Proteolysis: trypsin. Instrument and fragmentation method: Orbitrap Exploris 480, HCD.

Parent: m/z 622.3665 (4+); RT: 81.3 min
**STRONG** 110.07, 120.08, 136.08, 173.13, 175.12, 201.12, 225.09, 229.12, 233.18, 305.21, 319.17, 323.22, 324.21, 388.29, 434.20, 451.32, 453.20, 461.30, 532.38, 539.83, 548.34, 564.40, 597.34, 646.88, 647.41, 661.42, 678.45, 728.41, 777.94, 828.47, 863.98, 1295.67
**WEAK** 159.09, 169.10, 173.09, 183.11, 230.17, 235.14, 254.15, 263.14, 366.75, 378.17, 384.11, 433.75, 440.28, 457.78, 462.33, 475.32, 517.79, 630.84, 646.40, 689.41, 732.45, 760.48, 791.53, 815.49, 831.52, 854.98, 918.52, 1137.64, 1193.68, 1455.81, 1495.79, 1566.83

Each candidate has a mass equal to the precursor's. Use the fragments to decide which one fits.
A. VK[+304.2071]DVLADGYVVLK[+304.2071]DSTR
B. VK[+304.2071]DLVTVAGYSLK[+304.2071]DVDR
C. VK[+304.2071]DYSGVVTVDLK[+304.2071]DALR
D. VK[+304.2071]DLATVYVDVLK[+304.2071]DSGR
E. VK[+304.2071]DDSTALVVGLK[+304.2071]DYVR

D

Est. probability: 0.99
Peak identities:
| m/z | ion |
|---|---|
| 136.08 | imm. Y |
| 173.09 | int. AT |
| 173.13 | int. TV-CO |
| 175.12 | y1 |
| 183.11 | int. TV-H2O |
| 201.12 | int. TV |
| 229.12 | int. DL |
| 235.14 | int. VY-CO |
| 263.14 | int. VY |
| 305.21 | cleaved tag |
| 319.17 | y3 |
| 324.21 | b3²⁺ |
| 378.17 | int. YVD |
| 433.75 | y5²⁺ |
| 434.20 | y4 |
| 457.78 | b6-H2O²⁺ |
| 532.38 | b2 |
| 539.83 | y7²⁺ |
| 548.34 | int. K[+304.2071]D |
| 597.34 | y8²⁺ |
| 646.88 | y9²⁺ |
| 647.41 | b3 |
| 661.42 | int. K[+304.2071]DL |
| 728.41 | y10²⁺ |
| 732.45 | int. K[+304.2071]DLA |
| 760.48 | b4 |
| 777.94 | y11²⁺ |
| 828.47 | y12²⁺ |
| 831.52 | b5 |
| 854.98 | y13-H2O²⁺ |
| 863.98 | y13²⁺ |
| 1193.68 | y8 |
| 1455.81 | y10 |